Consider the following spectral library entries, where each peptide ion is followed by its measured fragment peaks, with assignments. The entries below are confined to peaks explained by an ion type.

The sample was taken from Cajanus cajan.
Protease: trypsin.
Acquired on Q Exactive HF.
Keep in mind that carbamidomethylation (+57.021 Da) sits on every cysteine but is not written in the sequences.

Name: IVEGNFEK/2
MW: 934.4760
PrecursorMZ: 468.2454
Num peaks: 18
130.086 15 y1-NH3+
147.113 19 y1+
172.072 6 internal-GN
185.165 100 a2+
213.160 15 b2+
258.145 20 y2-H2O+
276.155 16 y2+
277.118 9 internal-FE
283.104 33 internal-EGN-H2O
301.114 28 internal-EGN
319.140 9 internal-GNF
423.223 26 y3+
448.182 9 internal-EGNF
537.268 8 y4+
594.289 45 y5+
705.320 36 y6-H2O+
723.331 96 y6+
822.399 48 y7+
Probability correct: 99%

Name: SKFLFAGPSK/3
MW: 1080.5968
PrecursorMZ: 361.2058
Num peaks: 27
130.086 26 y1-NH3+
147.113 40 y1+
155.081 17 internal-GP
157.097 13 y3-H2O++
166.102 16 y3++
185.093 18 internal-PS
198.124 14 b2-H2O+
199.108 10 b2-NH3+
216.134 34 b2+
226.119 12 internal-AGP
233.165 25 internal-FL-CO
234.145 53 y2+
242.114 10 internal-GPS
261.159 11 internal-FL
313.187 10 y3-H2O+
331.197 76 y3+
345.192 26 b3-H2O+
363.202 17 b3+
370.207 10 y4-H2O+
388.219 100 y4+
389.255 11 internal-KFL
441.247 14 y5-H2O+
448.292 14 a4+
459.256 87 y5+
476.287 47 b4+
606.326 12 y6+
623.356 15 b5+
Probability correct: 99%

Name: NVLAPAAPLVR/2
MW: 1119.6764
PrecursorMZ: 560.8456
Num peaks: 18
141.102 11 internal-AP-CO
169.097 13 internal-AP
175.119 10 y1+
186.124 56 a2+
214.119 37 b2+
240.134 10 internal-APA
309.192 4 b3-H2O+
310.175 3 b3-NH3+
327.203 24 b3+
362.229 8 y7++
467.297 9 y4-NH3+
484.324 10 y4+
555.361 7 y5+
626.398 7 y6+
706.423 3 y7-NH3+
723.451 100 y7+
794.488 34 y8+
907.572 41 y9+
Probability correct: 99%